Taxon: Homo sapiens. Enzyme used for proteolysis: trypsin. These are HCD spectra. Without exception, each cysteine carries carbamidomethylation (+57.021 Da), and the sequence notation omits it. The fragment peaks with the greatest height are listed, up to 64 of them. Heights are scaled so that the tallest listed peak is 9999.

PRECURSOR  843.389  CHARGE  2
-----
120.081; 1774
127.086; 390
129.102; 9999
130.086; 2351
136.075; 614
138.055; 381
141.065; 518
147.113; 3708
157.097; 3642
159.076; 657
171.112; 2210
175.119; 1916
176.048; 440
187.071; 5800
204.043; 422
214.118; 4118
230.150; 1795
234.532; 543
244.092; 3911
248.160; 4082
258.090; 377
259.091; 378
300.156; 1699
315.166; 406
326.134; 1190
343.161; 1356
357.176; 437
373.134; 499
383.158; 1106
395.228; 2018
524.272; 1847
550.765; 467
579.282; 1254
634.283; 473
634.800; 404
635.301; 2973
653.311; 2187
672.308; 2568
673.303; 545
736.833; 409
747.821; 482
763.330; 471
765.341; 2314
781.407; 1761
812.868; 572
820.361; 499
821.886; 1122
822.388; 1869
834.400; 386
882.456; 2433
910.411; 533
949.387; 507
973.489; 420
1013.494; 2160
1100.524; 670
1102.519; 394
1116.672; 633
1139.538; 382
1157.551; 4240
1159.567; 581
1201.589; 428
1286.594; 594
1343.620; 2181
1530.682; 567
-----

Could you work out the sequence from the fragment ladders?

A neutral mass of 1684.763 Da follows from the precursor at m/z 843.389 with charge 2+.

The y ions, taken from the C-terminus, build up from water plus a proton (19.018):
y1 147.113: +128.095 = K
y2 248.160: +101.047 = T
y3 395.228: +147.068 = F
y4 524.272: +129.044 = E
y5 653.311: +129.039 = E
y6 781.407: +128.096 = K
y7 882.456: +101.049 = T
y8 1013.494: +131.038 = M
y9 1100.524: +87.030 = S
y10 1157.551: +57.027 = G
y11 1286.594: +129.043 = E
y12 1343.620: +57.026 = G
Step from the final y ion to the whole peptide (MH+): 342.15 = an open gap

b-ion series, N-terminus onward, starting at 1.007 (a proton):
b? 157.097: +156.090 = a gap that could be R, or G + V
b? 214.118: +57.021 = G
b? 343.161: +129.043 = E

Partial sequence: [156.090]GEGEGSMTKEEFTK.

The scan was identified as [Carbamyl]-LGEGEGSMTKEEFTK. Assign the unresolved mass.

156.090 Da is [Carbamyl]-L, whose residues add up to 156.090.
Its calculated mass is 1684.761 Da, and the precursor gives 1684.763.

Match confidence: 99%
Annotated peaks: y1 147.113 | y2 248.160 | y3 395.228 | y4 524.272 | y5 653.311 | y6 781.407 | y7 882.456 | y8 1013.494 | y9 1100.524 | y9²⁺ 550.765 | y10 1157.551 | y10²⁺ 579.282 | y11 1286.594 | y12 1343.620 | y12²⁺ 672.308 | y13²⁺ 736.833 | y14²⁺ 765.341 | b1 157.097 | b2 214.118 | b3 343.161 | y1-NH3 130.086 | y2-H2O 230.150 | y5-H2O 635.301 | y10-H2O 1139.538 | y11-H2O²⁺ 634.800 | a1 129.102 | a3 315.166 | GE-CO internal 159.076 | GE internal 187.071 | GEG internal 244.092 | EE internal 259.091 | GEGE internal 373.134 | F immonium 120.081